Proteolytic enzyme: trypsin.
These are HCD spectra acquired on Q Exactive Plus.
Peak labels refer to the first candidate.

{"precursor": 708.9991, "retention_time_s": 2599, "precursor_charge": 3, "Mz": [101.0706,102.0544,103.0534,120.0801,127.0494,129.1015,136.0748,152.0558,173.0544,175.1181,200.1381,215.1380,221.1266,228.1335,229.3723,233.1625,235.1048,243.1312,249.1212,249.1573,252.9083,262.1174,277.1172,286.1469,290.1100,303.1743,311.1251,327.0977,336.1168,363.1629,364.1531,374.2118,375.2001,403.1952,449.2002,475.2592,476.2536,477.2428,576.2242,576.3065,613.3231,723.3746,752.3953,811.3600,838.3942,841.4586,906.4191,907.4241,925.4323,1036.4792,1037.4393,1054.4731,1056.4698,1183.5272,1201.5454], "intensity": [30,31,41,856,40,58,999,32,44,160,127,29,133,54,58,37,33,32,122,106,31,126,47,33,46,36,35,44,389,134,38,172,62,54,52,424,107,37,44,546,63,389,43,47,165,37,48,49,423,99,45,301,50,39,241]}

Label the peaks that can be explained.
175.1181 (y1), 303.1743 (y2), 374.2118 (y3), 475.2592 (y4), 576.3065 (y5), 723.3746 (y6), 838.3942 (y7), 925.4323 (y8), 1054.4731 (y9), 1201.5454 (y10), 173.0544 (b2), 336.1168 (b3), 449.2002 (b4), 811.3600 (b7), 286.1469 (y2-NH3), 1037.4393 (y9-NH3), 1183.5272 (b10-NH3), 200.1381 (internal NL-CO), 215.1380 (internal IT), 221.1266 (internal TF-CO), 228.1335 (internal NL), 249.1212 (internal TF), 262.1174 (internal FN), 277.1172 (internal FE), 363.1629 (internal TFN), 375.2001 (internal FNL), 101.0706 (Imm-Q), 102.0544 (Imm-E), 120.0801 (Imm-F), 136.0748 (Imm-Y)

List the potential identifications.
GDYITFNLFESDFTTAQR - high, 99%

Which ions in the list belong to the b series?
b2, b3, b4 and b7.

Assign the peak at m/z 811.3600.
m/z 811.3600 is due to b7, that is, the first 7 residues (GDYITFN), charge 1+.